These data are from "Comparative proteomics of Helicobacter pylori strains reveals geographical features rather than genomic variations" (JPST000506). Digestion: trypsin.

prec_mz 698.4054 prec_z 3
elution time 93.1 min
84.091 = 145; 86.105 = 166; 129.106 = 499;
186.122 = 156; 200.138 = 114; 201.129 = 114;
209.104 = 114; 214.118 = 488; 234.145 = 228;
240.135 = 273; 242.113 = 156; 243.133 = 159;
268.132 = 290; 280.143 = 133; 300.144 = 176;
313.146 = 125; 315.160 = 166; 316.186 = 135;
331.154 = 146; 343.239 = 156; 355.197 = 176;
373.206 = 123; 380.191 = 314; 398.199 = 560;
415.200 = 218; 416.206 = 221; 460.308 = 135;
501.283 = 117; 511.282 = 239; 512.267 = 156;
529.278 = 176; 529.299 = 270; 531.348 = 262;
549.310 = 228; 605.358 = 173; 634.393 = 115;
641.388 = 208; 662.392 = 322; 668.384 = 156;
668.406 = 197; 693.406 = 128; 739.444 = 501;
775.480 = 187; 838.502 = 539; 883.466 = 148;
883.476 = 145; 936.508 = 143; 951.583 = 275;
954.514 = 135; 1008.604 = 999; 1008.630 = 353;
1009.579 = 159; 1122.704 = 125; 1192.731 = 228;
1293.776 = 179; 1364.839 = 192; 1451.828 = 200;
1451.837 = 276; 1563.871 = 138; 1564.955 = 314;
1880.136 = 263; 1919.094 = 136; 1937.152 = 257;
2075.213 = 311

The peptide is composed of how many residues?
Peptide length = 21 residues.

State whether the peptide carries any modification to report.
Yes. The peptide carries the following: carbamidomethylation on the N-terminus.

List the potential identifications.
  (cam)-VGTTLLSATAIGIVAHALLSK - highly likely

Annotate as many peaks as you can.
398.199 [b4-H2O]; 838.502 [y8]; 739.444 [y7]; 214.118 [b2]; 1008.630 [y10]; 1564.955 [y16]; 1451.837 [y15]; 951.583 [y9]; 529.299 [b5]; 1880.136 [y19]; 531.348 [y5]; 1937.152 [y20]; 511.282 [b5-H2O]; 234.145 [y2]; 1192.731 [y12]; 668.406 [y6]; 1364.839 [y14]; 1293.776 [y13]; 186.122 [a2]; 883.476 [b9-H2O]; 316.186 [int TTL]; 460.308 [y4]; 954.514 [b10-H2O]; 373.206 [int GTTL]; 209.104 [int AH]

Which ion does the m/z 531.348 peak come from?
For m/z 531.348, the assignment is y5: the last 5 residues (ALLSK), charge 1+.